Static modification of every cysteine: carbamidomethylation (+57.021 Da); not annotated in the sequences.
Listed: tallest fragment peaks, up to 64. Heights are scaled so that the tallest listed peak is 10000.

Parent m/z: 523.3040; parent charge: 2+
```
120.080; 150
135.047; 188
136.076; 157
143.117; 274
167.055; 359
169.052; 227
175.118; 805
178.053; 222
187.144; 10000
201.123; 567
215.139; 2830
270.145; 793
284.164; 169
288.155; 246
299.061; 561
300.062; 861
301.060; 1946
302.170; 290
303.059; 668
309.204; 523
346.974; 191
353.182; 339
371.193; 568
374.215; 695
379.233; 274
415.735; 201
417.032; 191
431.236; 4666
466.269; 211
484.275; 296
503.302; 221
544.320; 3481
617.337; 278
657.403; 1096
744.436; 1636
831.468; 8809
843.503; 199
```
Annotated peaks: 187.144 is a2, 831.468 is y9, 431.236 is y5, 544.320 is y6, 215.139 is b2, 744.436 is y8, 657.403 is y7, 175.118 is y1, 270.145 is int. LSS-H2O, 374.215 is y4, 371.193 is b4-H2O, 201.123 is int. LS, 484.275 is b5-H2O, 302.170 is b3, 288.155 is int. LSS, 284.164 is b3-H2O
Hits: {"TLSSLLGGAAR": 0.99}
Molecular formula: C44H80N14O15; Theoretical neutral mass: 1044.5928 Da; Intensity explained: 82%; Order not shown by the fragments: T1-L2, G8-A10

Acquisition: The proteins packaged in purified particles of medusavirus, a large DNA virus from hot spring water that infects Acanthamoeba, were identified. A single shotgun proteomics run of the purified virions was acquired. Experimental condition: organism: Medusavirus; material: purified virus particles; extract: whole virion proteins, tryptic digest; genome: AP018495. Protease used: trypsin. The instrument was Q Exactive Plus.